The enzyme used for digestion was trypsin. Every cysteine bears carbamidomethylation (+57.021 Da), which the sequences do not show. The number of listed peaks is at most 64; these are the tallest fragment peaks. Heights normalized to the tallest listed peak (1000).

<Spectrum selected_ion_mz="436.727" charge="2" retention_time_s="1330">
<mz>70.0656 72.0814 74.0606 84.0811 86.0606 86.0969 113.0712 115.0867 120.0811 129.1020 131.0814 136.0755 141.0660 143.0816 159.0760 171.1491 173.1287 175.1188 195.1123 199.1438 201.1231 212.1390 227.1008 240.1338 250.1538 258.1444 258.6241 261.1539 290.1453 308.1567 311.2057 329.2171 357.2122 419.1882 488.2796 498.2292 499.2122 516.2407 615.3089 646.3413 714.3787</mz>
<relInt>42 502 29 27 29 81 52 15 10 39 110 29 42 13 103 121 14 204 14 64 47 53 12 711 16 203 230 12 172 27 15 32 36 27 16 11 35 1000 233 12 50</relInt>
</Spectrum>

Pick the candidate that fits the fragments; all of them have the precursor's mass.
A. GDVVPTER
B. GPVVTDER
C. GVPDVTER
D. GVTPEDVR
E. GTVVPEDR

Select E (GTVVPEDR). Counting the matched b and y ions gives 1 for A, 2 for B, 1 for C, 4 for D and 11 for E.

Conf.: 0.99
Annotated peaks:
imm P: 70.07
imm V: 72.08
imm T: 74.06
a2: 131.08
b2-H2O: 141.07
b2: 159.08
VV-CO internal: 171.15
TV-CO internal: 173.13
y1: 175.12
VV internal: 199.14
TV internal: 201.12
PE internal: 227.10
b3-H2O: 240.13
b3: 258.14
y4++: 258.62
y2: 290.15
y5++: 308.16
a4: 329.22
b4: 357.21
y3: 419.19
y4-H2O: 498.23
y4-NH3: 499.21
y4: 516.24
y5: 615.31
y6: 714.38